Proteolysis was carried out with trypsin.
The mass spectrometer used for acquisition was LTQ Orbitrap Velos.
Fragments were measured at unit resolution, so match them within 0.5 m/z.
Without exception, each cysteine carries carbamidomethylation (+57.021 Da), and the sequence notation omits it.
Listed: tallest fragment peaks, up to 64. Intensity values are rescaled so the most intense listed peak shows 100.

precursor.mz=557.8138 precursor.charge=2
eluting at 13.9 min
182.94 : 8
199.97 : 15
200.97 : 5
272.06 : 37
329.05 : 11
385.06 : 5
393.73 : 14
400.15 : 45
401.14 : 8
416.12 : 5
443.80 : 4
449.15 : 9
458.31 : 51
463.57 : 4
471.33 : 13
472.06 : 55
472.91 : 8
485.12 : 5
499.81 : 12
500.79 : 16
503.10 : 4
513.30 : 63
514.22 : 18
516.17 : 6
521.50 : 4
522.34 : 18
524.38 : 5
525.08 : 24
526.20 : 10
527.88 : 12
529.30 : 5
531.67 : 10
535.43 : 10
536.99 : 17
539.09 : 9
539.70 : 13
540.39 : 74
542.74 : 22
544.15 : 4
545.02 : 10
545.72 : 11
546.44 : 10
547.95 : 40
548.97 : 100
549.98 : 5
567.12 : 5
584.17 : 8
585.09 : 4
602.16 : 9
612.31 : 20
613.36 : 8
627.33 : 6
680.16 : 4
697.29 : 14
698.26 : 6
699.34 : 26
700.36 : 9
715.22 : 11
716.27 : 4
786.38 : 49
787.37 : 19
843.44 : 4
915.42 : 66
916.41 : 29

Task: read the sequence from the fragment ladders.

Since the precursor at m/z 557.8138 has charge 2+, its neutral mass is 1113.613 Da.

y fragments, read from the C-terminus, starting with one water and one proton (19.018):
y2 272.06: +253.04 = a gap that could be P + R
y3 400.15: +128.09 = K/Q
y4 513.30: +113.15 = L/I
y5 612.31: +99.01 = V
y6 699.34: +87.03 = S
y7 786.38: +87.04 = S
y8 915.42: +129.04 = E
Spacing between the final y ion and MH+: 199.20 = a gap that could be A + K/Q

Stepping through the b ions from the N-terminus, beginning from a proton (1.007):
b2 199.97: +198.96 = a gap that could be A + K/Q
b3 329.05: +129.08 = E
b4 416.12: +87.07 = S
b5 503.10: +86.98 = S
b6 602.16: +99.06 = V
b7 715.22: +113.06 = L/I
b8 843.44: +128.22 = K/Q
MH+ - H2O - last b ion: 253.17 = a gap that could be P + R

Reading, N- to C-terminus: [gap 198.96]ESSVL(K/Q)[gap 253.04] (unresolved stretches are given as masses). Mass does not tell L from I, so L stands for either.

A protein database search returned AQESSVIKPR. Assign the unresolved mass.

198.96 Da is AQ, whose residues add up to 199.096.
253.04 Da is PR, whose residues add up to 253.154.
Total: 1113.614 Da calculated, 1113.613 Da from the precursor.

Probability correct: 99%
Ion assignments:
ion	m/z
y2	272.06
y3	400.15
y4	513.30
y5	612.31
y6	699.34
y7	786.38
y7^2	393.73
y8	915.42
y8^2	458.31
y9^2	522.34
b2	199.97
b3	329.05
b4	416.12
b5	503.10
b6	602.16
b7	715.22
b8	843.44
b2-NH3	182.94
b5-H2O	485.12
b6-H2O	584.17
b7-H2O	697.29
precursor-H2O^2	548.97
y3+i	401.14
y4+i	514.22
y5+i	613.36
y6+i	700.36
b7+i	716.27
y7+i	787.37
y8+i	916.41